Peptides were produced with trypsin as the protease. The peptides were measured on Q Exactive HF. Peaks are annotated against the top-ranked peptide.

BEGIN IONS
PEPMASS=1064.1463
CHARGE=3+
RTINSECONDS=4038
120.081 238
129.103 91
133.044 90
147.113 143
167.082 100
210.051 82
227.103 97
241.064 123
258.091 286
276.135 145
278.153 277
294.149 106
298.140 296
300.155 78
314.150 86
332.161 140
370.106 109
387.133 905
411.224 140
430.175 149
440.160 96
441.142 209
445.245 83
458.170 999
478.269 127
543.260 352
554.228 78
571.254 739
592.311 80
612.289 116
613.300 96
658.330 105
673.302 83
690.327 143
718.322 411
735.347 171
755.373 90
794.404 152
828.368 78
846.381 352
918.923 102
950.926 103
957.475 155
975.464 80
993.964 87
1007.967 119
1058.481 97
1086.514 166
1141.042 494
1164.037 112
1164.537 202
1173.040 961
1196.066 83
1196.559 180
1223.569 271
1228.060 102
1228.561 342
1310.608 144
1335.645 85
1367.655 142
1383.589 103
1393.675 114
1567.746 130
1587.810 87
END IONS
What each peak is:
* 147.113 = y1
* 278.153 = y2
* 478.269 = y4
* 592.311 = y5
* 755.373 = y6
* 957.475 = y8
* 1086.514 = y9
* 1223.569 = y10
* 612.289 = y10 2+
* 1393.675 = y12
* 1567.746 = y14
* 950.926 = y17 2+
* 1173.040 = y21 2+
* 258.091 = b2
* 387.133 = b3
* 458.170 = b4
* 571.254 = b5
* 129.103 = y1-H2O
* 918.923 = y17-CH4SO 2+
* 1141.042 = y21-CH4SO 2+
* 1164.037 = y21-H2O 2+
* 1164.537 = y21-NH3 2+
* 1228.060 = y22-H2O 2+
* 1228.561 = y22-NH3 2+
* 440.160 = b4-H2O
* 133.044 = a1
* 430.175 = a4
* 543.260 = a5
* 227.103 = int(PE)
* 298.140 = int(PEA)
* 332.161 = int(ALM(ox))
* 411.224 = int(PEAL)
* 445.245 = int(PSFL)
* 120.081 = immonium F
Sequence: C(cam)PEALM(ox)QPSFLGM(ox)ESSGLHETTYNSIMK
Confidence: tentative, 55%
Not ruled out: C(cam)PEAM(ox)LQPSFLGM(ox)ESSGLHETTYNSIMK - doubtful, 20%
These differ by one swap of neighbours.
Measured neutral mass: 3189.417 Da